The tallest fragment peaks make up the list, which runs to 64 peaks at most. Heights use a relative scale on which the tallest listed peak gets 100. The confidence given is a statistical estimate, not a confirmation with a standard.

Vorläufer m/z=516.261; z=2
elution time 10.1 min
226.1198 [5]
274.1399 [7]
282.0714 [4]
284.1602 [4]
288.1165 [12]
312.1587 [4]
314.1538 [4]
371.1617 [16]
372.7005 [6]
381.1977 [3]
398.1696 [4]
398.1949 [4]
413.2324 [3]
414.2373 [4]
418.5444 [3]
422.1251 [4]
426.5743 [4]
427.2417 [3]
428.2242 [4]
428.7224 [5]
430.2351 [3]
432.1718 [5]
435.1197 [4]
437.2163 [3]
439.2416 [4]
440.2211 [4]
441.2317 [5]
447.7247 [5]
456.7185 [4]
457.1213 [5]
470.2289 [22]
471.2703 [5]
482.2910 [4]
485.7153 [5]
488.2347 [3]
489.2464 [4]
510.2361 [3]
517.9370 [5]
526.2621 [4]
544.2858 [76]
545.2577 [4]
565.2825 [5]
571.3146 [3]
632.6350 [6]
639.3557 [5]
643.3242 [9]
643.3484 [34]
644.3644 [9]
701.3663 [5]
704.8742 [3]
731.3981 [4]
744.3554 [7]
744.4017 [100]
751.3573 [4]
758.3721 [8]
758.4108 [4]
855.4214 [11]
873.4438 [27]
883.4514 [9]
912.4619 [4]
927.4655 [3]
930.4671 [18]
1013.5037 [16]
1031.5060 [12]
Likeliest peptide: TGETVNRPAS (almost certain)
PTMs: none
Formula: C41H70N14O17
Monoisotopic mass: 1030.5043 Da
Matched intensity: 63%
Bond coverage: 8 of 9
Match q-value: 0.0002
Taxon: Caulobacter vibrioides
Precursor neutral mass: 1030.507 Da
Peptide ends: one end was not made by the enzyme
Fragment matches: y3 274.1399 | b3 288.1165 | b4-H2O 371.1617 | y7^2+ 372.7005 | b8^2+ 428.2242 | y4 430.2351 | y8^2+ 437.2163 | NRPA internal 439.2416 | b5-H2O 470.2289 | b5 488.2347 | y5 544.2858 | y6 643.3484 | y7 744.4017 | b7 758.3721 | b8 855.4214 | y8 873.4438 | y9-H2O 912.4619 | y9 930.4671 | precursor 1031.5060

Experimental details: The sample analysed here came from Caulobacter vibrioides NA1000. Conditions of this sample: strain: NA1000; medium: PYE. Digestion: trypsin. The measurements were made on timsTOF Pro.